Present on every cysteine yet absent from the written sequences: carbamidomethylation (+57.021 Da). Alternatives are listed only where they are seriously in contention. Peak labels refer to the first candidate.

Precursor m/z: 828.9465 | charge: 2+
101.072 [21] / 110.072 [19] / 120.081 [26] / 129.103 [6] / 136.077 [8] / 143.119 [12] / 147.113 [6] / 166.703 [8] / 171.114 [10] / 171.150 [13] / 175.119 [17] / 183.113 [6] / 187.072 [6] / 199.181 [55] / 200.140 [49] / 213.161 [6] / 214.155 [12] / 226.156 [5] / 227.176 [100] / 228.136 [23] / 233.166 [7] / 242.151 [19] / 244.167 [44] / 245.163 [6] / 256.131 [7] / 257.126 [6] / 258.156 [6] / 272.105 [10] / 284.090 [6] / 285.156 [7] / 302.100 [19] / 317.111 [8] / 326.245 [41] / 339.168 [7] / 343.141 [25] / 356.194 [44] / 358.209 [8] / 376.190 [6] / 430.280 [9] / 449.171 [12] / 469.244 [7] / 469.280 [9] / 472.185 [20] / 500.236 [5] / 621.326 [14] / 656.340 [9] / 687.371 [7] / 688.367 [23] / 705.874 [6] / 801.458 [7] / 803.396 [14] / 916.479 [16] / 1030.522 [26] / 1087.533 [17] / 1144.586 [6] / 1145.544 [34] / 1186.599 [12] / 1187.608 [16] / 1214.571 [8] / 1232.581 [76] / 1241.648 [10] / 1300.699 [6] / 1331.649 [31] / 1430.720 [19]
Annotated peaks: y1 +R 175.119, y4 +ALA 430.280, y6 +EE 688.367, y7 +D 803.396, y8 +I 916.479, y9 +N 1030.522, y10 +N[Deamidated] 1145.544, y11 +S 1232.581, y12 +V 1331.649, y13 +V 1430.720, b2 +LI 227.176, b3 +V 326.245, y11-H2O 1214.571, a2 199.181, internal NI-CO 200.140, internal IV 213.161, internal NI 228.136, internal SN[Deamidated]N 317.111
Top hit: LIVVSN[Deamidated]NIDEEALAR, 0.98
Theoretical neutral mass: 1655.8730 Da | Bond coverage: 10 of 14 | From protein: Nicotinate phosphoribosyltransferase (NAPRT, Q6XQN6) | Residues: 351-365 | Taxon: Homo sapiens | Order not shown by the fragments: A12-A14

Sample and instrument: Source species: Homo sapiens. A draft map of the human proteome built by deep proteomic profiling of 30 histologically normal human samples: 17 adult tissues, 7 fetal tissues and 6 purified primary blood cell types. Each sample was fractionated at protein level (SDS-PAGE gel) or peptide level (basic reversed-phase), and each fraction was analysed by high-resolution LC-MS/MS on two Orbitrap instruments. Experimental condition: clinical group: histologically normal; time: adult; material: liver; extract: basic reversed-phase peptide fractionation; method: basic reversed-phase fractionation, LTQ Orbitrap Velos; fraction: 05. Peptide fragmentation: HCD.